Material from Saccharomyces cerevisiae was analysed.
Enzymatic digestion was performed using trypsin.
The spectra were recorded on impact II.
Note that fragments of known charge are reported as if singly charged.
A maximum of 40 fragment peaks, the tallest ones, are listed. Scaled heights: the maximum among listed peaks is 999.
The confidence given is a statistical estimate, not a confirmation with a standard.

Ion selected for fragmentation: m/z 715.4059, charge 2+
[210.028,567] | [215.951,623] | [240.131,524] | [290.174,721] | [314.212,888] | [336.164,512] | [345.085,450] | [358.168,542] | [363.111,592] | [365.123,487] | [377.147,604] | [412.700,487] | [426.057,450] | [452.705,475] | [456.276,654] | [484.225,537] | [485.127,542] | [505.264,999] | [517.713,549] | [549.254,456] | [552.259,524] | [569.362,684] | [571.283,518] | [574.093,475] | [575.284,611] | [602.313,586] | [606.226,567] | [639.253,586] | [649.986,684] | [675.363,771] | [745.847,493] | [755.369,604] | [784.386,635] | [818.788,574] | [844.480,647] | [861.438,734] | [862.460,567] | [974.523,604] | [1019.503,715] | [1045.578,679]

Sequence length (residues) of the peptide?
Residues: 13.

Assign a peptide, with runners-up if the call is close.
SIIAAIWAVTEQK (99%)

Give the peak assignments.
ion	m/z
y4	505.26
y6	675.36
y7	861.44
y8	974.52
y9	1045.58
b3	314.21
b5	456.28
b6	569.36

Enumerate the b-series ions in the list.
b3, b5 and b6.

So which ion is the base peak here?
The identity of the m/z 505.264 peak is y4: the last 4 residues (TEQK), charge 1+.

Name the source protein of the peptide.
Large ribosomal subunit protein mL44 (MRPL3, P36516), residues 262 to 274.

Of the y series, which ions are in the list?
y4, y6, y7, y8 and y9.